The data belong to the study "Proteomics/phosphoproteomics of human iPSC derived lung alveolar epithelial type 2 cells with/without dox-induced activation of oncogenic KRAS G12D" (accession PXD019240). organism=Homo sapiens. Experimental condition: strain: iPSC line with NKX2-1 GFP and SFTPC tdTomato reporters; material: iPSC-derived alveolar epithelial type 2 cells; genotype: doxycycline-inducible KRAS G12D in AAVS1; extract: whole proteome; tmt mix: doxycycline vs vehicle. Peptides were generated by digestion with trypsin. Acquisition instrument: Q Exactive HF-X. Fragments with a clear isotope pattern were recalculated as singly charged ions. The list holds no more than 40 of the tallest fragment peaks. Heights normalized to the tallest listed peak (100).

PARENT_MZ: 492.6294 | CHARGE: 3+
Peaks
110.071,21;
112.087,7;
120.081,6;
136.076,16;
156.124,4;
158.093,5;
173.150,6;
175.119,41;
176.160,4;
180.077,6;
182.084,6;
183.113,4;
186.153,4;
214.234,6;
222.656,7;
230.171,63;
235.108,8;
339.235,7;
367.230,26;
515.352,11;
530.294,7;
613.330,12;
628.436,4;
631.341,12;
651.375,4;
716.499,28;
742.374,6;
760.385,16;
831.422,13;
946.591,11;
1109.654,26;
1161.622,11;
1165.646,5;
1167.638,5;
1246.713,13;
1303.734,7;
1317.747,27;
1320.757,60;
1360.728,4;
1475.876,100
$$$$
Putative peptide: (+229.16)-HYTEAIK(+229.16)R (99%)
Formula: C61[13C]8H112N16[15N]2O17 | Intensity explained: 69% | Bond coverage: 6 of 7 | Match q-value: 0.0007 | Protein: Stress-induced-phosphoprotein 1 (STIP1, P31948) | Taxon: Homo sapiens
Fragment matches:
  110.07 immonium H
  112.09 immonium R-NH3
  136.08 immonium Y
  158.09 y1-NH3
  175.12 y1
  230.17 whole tag
  339.24 a1
  367.23 b1
  515.35 y2-NH3
  530.29 b2
  613.33 b3-H2O
  628.44 y3-NH3
  631.34 b3
  716.50 y4
  742.37 b4-H2O
  760.39 b4
  831.42 b5
  946.59 y6
  1109.65 y7
  1475.88 prec